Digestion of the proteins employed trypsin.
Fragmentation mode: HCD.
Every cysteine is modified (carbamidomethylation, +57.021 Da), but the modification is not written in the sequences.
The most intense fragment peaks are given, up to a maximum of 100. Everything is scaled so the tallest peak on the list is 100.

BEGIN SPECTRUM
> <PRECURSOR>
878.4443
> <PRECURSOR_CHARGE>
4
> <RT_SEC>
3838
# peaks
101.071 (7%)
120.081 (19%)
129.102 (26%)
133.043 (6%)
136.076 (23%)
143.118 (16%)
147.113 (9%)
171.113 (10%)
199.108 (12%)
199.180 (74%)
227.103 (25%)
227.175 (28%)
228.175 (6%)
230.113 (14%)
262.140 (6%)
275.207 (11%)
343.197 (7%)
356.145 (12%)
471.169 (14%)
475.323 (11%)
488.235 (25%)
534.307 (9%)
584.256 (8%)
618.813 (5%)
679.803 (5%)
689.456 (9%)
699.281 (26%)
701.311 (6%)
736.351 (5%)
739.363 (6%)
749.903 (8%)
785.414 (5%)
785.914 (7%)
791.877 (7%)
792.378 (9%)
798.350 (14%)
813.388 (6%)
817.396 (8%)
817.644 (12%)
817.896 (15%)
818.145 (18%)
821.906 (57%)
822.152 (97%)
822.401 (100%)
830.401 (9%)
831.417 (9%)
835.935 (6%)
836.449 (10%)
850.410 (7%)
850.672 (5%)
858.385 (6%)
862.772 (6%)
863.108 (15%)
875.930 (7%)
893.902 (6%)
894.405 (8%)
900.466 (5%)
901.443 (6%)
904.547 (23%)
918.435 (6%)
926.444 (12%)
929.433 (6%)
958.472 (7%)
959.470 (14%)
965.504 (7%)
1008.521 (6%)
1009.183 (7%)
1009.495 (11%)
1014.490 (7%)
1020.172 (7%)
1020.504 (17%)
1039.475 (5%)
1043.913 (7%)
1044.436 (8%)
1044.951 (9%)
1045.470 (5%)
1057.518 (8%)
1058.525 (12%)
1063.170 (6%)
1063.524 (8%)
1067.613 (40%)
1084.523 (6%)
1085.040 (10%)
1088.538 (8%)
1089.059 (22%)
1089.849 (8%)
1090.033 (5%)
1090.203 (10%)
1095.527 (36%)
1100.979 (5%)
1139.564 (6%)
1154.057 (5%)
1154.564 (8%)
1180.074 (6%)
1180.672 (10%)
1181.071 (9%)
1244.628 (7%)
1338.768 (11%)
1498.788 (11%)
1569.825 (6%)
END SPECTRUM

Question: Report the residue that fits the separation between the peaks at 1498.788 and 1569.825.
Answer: Subtraction gives 71.037, which matches the residue mass of alanine (A) (71.037).

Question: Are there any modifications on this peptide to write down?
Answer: No reportable modification.

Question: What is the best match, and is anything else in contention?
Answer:
1. LLPEEDLDVKTSEDQQTACGTIYSQTLSIKK (99%)

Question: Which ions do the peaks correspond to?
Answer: {"y1": 147.11, "y2": 275.21, "y4": 475.32, "y6": 689.46, "y8": 904.55, "y9": 1067.61, "y9^2": 534.31, "y10": 1180.67, "y12": 1338.77, "y13": 1498.79, "y13^2": 749.90, "y14": 1569.83, "y14^2": 785.41, "y15^2": 835.94, "y21^2": 1180.07, "y23^3": 862.77, "y27^3": 1020.17, "y28^3": 1063.17, "y29^3": 1095.53, "b2": 227.18, "y1-18": 129.10, "b11-17^2": 618.81, "a2": 199.18, "internal DVK": 343.20, "internal PEE": 356.15, "internal PEED": 471.17, "internal PEEDL": 584.26, "internal PEEDLD": 699.28, "Q immonium": 101.07, "C(cam) immonium": 133.04, "Y immonium": 136.08, "y14^2 isotope": 785.91, "y23^3 isotope": 863.11, "y27^3 isotope": 1020.50}

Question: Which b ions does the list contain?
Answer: b2.

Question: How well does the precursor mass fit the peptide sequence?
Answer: The deviation from the calculated m/z of 878.4435 is +1.0 ppm.

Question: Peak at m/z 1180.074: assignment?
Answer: It is y21^2 at m/z 1180.074: the last 21 residues (TSEDQQTACGTIYSQTLSIKK), charge 2+.

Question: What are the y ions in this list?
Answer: y1, y2, y4, y6, y8, y9, y10, y12, y13, y14, y15, y21, y23, y27, y28 and y29.